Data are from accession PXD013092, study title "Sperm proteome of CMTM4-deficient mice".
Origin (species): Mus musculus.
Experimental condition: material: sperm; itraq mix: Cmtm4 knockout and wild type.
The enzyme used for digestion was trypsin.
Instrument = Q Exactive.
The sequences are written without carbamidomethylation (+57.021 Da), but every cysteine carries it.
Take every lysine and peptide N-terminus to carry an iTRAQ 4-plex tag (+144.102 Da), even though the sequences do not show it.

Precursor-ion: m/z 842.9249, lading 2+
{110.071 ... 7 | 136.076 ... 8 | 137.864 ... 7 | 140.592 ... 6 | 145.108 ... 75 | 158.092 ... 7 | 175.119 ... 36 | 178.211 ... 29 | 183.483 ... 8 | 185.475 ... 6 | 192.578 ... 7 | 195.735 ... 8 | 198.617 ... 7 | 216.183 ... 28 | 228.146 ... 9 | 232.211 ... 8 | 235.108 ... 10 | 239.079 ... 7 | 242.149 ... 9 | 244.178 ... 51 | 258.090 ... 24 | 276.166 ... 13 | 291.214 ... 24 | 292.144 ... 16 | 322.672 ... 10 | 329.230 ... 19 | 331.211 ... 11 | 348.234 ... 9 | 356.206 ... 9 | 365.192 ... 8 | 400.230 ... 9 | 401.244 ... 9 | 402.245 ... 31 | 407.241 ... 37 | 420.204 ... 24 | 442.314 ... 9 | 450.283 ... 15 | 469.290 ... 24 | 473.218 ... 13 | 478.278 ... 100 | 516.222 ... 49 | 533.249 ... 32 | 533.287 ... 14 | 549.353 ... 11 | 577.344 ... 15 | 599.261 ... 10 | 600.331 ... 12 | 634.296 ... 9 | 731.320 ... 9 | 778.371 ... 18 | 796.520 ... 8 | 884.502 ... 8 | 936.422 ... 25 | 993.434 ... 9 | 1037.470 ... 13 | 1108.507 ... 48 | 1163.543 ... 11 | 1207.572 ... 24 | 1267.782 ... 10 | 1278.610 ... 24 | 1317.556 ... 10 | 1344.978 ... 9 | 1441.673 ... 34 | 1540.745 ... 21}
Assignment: VYAVATSTNTPCTR
P(correct): 99%
Could also be: none
Modified residues: only the fixed ones
Intensity explained: 60%
Bond coverage: 10 of 13
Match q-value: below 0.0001
Protein: Cleavage and polyadenylation specificity factor subunit 1 (Cpsf1, Q9EPU4)
Organism: Mus musculus
Order taken from the database: S7-N9, P11-C12
Identified fragments: {"175.119": "y1", "276.166": "y2", "533.249": "y4", "634.296": "y5", "936.422": "y8", "1037.470": "y9", "1108.507": "y10", "1207.572": "y11", "1278.610": "y12", "1441.673": "y13", "244.178": "b1", "407.241": "b2", "478.278": "b3", "577.344": "b4", "158.092": "y1-NH3", "516.222": "y4-NH3", "731.320": "y6-NH3", "216.183": "a1", "450.283": "a3", "549.353": "a4", "235.108": "int(YA)", "242.149": "int(AVA)", "258.090": "int(PC)", "136.076": "immonium Y", "145.108": "whole tag"}